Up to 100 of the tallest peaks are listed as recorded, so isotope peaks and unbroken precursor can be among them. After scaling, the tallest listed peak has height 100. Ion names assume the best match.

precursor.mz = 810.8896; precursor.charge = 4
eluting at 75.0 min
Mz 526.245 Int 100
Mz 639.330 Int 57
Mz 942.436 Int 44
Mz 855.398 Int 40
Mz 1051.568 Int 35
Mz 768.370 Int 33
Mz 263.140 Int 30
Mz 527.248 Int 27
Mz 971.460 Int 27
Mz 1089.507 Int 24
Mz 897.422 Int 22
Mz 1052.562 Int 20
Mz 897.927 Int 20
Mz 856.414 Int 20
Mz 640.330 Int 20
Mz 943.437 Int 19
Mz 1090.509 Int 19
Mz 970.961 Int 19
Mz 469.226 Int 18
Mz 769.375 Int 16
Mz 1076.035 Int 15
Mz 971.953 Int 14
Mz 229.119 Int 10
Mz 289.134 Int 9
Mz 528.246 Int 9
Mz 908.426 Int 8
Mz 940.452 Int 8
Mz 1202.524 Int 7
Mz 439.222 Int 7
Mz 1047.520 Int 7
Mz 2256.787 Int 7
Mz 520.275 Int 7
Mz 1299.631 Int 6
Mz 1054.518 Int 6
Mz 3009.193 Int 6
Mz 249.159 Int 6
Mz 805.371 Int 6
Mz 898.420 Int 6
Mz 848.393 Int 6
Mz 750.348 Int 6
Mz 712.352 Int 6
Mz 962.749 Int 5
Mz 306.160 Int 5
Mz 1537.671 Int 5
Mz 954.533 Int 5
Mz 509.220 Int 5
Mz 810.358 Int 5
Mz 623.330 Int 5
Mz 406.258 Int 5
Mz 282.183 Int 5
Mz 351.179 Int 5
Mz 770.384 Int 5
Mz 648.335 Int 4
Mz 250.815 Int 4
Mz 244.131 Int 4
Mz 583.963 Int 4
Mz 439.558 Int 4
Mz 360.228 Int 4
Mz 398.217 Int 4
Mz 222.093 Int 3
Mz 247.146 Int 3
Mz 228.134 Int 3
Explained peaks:
- 306.160: y2
- 469.226: y3
- 526.245: y4
- 639.330: y5
- 768.370: y6
- 855.398: y7
- 942.436: y8
- 1089.507: y9
- 1299.631: y11
- 520.275: b4
- 648.335: b5
- 908.426: b7
- 1202.524: b9
- 897.422: b14^2
- 970.961: b15^2
- 1076.035: b17^2
- 289.134: y2-NH3
- 509.220: y4-NH3
- 249.159: a2
- 244.131: int KD
- 247.146: int VF
- 351.179: int NHV
- 527.248: y4+i
- 640.330: y5+i
- 769.375: y6+i
- 770.384: y6+2i
- 897.927: b14^2+i
- 943.437: y8+i
- 971.460: b15^2+i
- 971.953: b15^2+2i
- 1090.509: y9+i
Ranked matches:
- IYKDQMEYMLQNHVFPLFSSELGYMR isolated at M+1, 0.90
PTMs: none
From protein: Importin-7 (IPO7, O95373)
Organism: Homo sapiens
Order taken from the database: I1-D4, M6-E7, Y8-M9, L10-V14, P16-L17, M25-R26

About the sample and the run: This sample is of Homo sapiens origin. The sample: material: cultured colon cancer cells; method: Q Exactive LC-MS/MS. Cleavage enzyme: trypsin. MS/MS fragmentation: HCD.